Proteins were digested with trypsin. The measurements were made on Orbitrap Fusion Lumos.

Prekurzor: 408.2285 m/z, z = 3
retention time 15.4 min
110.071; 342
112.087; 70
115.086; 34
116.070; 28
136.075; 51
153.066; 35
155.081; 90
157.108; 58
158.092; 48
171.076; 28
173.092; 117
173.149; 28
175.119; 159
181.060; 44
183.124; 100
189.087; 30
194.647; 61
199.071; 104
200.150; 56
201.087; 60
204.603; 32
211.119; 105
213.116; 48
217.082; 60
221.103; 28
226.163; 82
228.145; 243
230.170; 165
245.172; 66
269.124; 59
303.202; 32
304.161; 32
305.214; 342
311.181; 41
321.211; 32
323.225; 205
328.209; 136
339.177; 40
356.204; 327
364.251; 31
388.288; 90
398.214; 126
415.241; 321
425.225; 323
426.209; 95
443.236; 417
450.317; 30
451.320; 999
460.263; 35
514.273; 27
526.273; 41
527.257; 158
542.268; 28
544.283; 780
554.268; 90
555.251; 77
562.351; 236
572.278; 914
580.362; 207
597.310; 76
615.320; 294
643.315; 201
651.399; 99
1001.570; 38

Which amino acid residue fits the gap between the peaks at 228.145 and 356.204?
Taking the difference yields 128.059, in agreement with glutamine (Q), residue mass 128.059.

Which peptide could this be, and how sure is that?
RAQSEAEK[TMTpro]
Confidence: 99%
Lower-ranked matches: -

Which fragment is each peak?
mz,ion
112.09,R-NH3 immonium
173.09,int EA-CO
189.09,int SE-CO
199.07,int SE-H2O
200.15,a2
201.09,int EA
211.12,b2-NH3
213.12,b4-H2O^2+
217.08,int SE
226.16,y1^2+
228.15,b2
305.21,intact tag
328.21,a3
339.18,b3-NH3
356.20,b3
415.24,a4
425.23,b4-H2O
426.21,b4-NH3
443.24,b4
451.32,y1
544.28,a5
554.27,b5-H2O
555.25,b5-NH3
562.35,y2-H2O
572.28,b5
580.36,y2
615.32,a6
643.32,b6
651.40,y3

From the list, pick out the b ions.
b2, b3, b4, b5 and b6.

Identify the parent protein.
Moesin (Msn, P26041), residues 381 to 388.

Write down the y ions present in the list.
y1, y2 and y3.

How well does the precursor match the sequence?
We calculate m/z 408.2285, so the error is -0.1 ppm.